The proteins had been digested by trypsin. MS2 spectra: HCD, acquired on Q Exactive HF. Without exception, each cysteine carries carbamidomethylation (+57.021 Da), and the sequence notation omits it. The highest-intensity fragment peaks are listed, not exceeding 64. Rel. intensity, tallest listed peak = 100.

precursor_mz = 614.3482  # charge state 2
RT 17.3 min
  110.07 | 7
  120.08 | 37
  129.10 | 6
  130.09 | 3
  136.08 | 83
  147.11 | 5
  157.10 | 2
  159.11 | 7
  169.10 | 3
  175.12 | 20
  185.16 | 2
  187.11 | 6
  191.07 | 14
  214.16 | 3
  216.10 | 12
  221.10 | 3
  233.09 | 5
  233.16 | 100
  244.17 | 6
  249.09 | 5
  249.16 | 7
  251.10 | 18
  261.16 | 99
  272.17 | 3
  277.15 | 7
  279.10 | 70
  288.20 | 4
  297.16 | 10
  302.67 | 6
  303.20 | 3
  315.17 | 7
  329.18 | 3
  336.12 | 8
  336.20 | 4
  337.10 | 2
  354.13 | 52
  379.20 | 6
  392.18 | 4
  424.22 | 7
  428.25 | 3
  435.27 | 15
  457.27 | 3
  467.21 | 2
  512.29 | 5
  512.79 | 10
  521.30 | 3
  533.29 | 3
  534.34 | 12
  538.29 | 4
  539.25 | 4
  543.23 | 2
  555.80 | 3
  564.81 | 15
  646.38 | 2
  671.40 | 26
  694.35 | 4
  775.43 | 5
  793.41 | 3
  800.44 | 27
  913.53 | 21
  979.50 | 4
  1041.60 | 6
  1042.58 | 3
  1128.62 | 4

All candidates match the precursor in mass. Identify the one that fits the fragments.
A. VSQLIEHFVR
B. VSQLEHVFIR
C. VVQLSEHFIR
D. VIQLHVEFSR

VSQLEHVFIR, candidate B. Series b and y, matched ions: 11 for A, 18 for B, 6 for C and 3 for D.

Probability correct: 0.99
Peak annotations:
- 110.07: immonium H
- 120.08: immonium F
- 159.11: a2
- 169.10: b2-H2O
- 175.12: y1
- 187.11: b2
- 288.20: y2
- 297.16: b3-H2O
- 315.17: b3
- 329.18: int SQL
- 336.20: y5++
- 428.25: b4
- 435.27: y3
- 457.27: y7++
- 512.29: y8-H2O++
- 512.79: y8-NH3++
- 521.30: y8++
- 534.34: y4
- 555.80: y9-H2O++
- 564.81: y9++
- 671.40: y5
- 694.35: b6
- 793.41: b7
- 800.44: y6
- 913.53: y7
- 1041.60: y8
- 1128.62: y9